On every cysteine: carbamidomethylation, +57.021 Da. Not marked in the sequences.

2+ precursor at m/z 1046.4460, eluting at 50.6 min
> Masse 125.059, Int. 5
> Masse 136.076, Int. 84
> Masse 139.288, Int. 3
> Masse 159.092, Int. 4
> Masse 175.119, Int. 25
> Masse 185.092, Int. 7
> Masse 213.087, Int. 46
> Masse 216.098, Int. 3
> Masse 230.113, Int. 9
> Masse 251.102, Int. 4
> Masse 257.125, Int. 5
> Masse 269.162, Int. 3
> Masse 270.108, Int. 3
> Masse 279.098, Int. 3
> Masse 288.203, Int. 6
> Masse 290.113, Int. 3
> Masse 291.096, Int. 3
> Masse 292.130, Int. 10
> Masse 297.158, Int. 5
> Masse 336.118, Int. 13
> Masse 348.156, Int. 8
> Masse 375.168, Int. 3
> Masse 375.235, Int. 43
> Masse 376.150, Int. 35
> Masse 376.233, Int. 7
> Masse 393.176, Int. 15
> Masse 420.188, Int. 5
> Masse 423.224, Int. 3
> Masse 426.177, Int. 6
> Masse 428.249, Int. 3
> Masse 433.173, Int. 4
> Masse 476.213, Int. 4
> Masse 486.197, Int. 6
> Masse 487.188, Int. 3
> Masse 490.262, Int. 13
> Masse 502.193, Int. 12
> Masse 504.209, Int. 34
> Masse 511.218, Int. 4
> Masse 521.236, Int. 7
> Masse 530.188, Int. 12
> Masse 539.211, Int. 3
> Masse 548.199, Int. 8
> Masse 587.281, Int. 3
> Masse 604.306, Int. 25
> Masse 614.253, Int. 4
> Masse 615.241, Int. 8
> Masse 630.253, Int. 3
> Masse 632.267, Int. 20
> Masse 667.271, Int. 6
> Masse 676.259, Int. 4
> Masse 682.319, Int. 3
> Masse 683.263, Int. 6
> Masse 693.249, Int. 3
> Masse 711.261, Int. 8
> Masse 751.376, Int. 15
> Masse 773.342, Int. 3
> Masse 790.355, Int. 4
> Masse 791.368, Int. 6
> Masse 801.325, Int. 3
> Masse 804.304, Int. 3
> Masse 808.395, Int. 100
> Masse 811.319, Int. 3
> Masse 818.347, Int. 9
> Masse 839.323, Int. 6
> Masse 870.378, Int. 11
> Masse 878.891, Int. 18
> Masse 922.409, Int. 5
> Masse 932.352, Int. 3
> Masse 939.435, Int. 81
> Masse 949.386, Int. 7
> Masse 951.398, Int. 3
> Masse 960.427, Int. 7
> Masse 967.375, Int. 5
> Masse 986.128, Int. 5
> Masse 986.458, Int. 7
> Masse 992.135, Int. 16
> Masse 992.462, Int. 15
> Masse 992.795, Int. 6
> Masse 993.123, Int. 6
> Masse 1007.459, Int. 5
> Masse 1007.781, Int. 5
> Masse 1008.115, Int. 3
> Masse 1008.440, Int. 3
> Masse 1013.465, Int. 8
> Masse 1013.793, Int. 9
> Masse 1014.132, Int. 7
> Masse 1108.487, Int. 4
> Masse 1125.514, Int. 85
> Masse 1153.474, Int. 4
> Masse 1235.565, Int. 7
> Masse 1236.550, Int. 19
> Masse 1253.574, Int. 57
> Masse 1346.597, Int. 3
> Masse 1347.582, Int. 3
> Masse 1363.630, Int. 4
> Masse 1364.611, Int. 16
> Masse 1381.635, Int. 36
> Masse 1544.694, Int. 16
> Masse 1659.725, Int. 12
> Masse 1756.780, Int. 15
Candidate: GDYPDYQQWMGFNDSIR (prob. 99%)
Mods: none
Precursor error: -0.9 ppm
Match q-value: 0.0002
Precursor neutral mass: 2090.877 Da
Matched peaks:
* 808.395 = y7
* 1125.514 = y9
* 136.076 = immonium Y
* 939.435 = y8
* 1253.574 = y10
* 213.087 = internal PD
* 375.235 = y3
* 1381.635 = y11
* 376.150 = internal DYP
* 504.209 = internal PDYQ
* 604.306 = y5
* 175.119 = y1
* 632.267 = internal PDYQQ
* 1236.550 = y10-NH3
* 878.891 = y14²⁺
* 1544.694 = y12
* 1364.611 = y11-NH3
* 751.376 = y6
* 1756.780 = y14
* 336.118 = b3
* 490.262 = y4
* 530.188 = b5-H2O
* 1659.725 = y13
* 870.378 = y14-NH3²⁺
* 292.130 = internal YQ
* 818.347 = internal PDYQQW
* 548.199 = b5
* 711.261 = b6
* 960.427 = y15²⁺
* 185.092 = internal PD-CO
* 1235.565 = y10-H2O
* 683.263 = a6
* 791.368 = y7-NH3
* 839.323 = b7
* 288.203 = y2
* 967.375 = b8
* 420.188 = internal YQQ
* 257.125 = internal QQ
* 922.409 = y8-NH3
* 251.102 = internal DY-CO
* 1363.630 = y11-H2O
* 433.173 = b4
* 159.092 = immonium W
* 1108.487 = y9-NH3
* 279.098 = internal DY
* 682.319 = y11-H2O²⁺
* 693.249 = b6-H2O
* 539.211 = internal YPDY
* 587.281 = y5-NH3

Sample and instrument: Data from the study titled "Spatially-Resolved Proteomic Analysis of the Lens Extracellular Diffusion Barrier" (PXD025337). Species sampled: Bos taurus. The sample: material: lens cortex (laser capture microdissected). Enzyme: trypsin. Instrument: Q Exactive Plus, HCD.